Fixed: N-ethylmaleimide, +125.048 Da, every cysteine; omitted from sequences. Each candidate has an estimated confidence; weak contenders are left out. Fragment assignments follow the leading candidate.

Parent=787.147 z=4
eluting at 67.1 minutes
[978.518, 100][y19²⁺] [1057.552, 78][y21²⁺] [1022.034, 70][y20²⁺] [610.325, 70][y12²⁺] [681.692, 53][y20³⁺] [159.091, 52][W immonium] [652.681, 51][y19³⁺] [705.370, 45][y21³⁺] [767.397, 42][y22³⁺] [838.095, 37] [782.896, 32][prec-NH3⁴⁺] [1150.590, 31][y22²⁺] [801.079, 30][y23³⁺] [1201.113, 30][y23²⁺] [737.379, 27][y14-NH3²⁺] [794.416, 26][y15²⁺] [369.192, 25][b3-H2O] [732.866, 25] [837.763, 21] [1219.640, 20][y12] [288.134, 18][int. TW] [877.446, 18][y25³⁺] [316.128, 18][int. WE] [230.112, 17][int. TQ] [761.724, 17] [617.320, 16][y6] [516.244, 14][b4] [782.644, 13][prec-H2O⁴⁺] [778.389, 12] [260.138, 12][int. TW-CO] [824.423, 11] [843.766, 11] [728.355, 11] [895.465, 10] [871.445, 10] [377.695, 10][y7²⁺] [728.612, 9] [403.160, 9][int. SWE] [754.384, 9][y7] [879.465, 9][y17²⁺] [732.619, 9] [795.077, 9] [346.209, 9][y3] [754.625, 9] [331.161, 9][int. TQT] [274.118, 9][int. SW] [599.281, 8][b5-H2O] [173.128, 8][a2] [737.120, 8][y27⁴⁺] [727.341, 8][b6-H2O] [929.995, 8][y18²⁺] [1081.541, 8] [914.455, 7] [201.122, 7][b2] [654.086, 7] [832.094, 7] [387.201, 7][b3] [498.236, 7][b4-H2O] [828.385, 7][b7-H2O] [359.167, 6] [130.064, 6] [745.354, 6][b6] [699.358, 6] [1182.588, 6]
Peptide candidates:
1. LSWETQTWASPTGIPRDPPLSAHGVDQAK: confident, 99%
Mods: none
Elemental formula: C140H213N39O44
Theoretical neutral mass: 3144.5629 Da
Intensity explained: 80%
Bonds covered: 15 of 28
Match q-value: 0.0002
Measured neutral mass: 3144.559 Da
Order taken from the database: L1-S2, T5-Q6, G13-I14, P15-D17, P18-A22, G24-D26, Q27-K29

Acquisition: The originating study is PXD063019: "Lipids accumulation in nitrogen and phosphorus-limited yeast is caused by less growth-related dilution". Organisms in this study: Yarrowia lipolytica and Rhodotorula toruloides. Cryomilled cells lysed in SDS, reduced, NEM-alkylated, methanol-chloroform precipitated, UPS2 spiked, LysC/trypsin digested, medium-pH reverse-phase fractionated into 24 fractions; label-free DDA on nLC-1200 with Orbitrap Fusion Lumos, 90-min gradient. Experimental condition: strain: IFO0880; material: cells; method: label-free data-dependent acquisition, Orbitrap Fusion Lumos. Cleaved with trypsin. How were the ions fragmented? By HCD.